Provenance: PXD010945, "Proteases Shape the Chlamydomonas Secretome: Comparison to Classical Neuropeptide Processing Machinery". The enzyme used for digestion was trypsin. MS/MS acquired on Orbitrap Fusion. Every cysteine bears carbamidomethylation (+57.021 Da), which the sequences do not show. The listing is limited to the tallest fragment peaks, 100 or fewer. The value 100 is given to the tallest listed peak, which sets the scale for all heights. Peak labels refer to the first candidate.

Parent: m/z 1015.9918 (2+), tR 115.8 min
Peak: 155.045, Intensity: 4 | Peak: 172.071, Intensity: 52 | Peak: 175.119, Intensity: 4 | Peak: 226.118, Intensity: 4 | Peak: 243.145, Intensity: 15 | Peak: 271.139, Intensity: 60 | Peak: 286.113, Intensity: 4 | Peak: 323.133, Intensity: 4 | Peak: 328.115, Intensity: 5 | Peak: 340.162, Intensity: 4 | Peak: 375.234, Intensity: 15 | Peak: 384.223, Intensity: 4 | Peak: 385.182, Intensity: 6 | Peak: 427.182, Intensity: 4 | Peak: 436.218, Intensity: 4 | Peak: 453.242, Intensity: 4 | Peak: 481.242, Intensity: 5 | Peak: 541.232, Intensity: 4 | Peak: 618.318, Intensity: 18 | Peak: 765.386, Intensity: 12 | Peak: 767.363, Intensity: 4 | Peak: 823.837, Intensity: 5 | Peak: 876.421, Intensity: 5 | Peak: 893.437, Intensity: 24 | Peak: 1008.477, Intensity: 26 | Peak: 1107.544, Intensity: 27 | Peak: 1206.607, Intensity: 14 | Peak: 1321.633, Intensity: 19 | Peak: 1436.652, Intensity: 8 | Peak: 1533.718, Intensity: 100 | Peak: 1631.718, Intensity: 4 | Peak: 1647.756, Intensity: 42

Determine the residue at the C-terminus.
Arginine, symbol R.

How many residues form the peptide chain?
Residues: 19.

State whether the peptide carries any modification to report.
Negative.

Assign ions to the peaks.
1533.718 -> y14; 271.139 -> b3; 172.071 -> b2; 1647.756 -> y15; 1107.544 -> y10; 1008.477 -> y9; 893.437 -> y8; 1321.633 -> y12; 618.318 -> y6; 375.234 -> y3; 243.145 -> a3; 1206.607 -> y11; 765.386 -> y7; 1436.652 -> y13; 876.421 -> y8-17; 328.115 -> int PDD; 481.242 -> b5-17; 175.119 -> y1; 155.045 -> b2-17; 384.223 -> b4; 427.182 -> int PDDV; 767.363 -> y14(2+)

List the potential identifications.
- GNVINPDDVVDQFGADSLR (confidence 99%)

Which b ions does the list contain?
b2, b3 and b4.

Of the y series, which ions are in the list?
y1, y3, y6, y7, y8, y9, y10, y11, y12, y13, y14 and y15.

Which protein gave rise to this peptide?
leucine--tRNA ligase (CHLRE_13g578451v5, A0A2K3D070), residues 741 to 759.

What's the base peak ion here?
m/z 1533.718 = y14; the last 14 residues (PDDVVDQFGADSLR), charge 1+.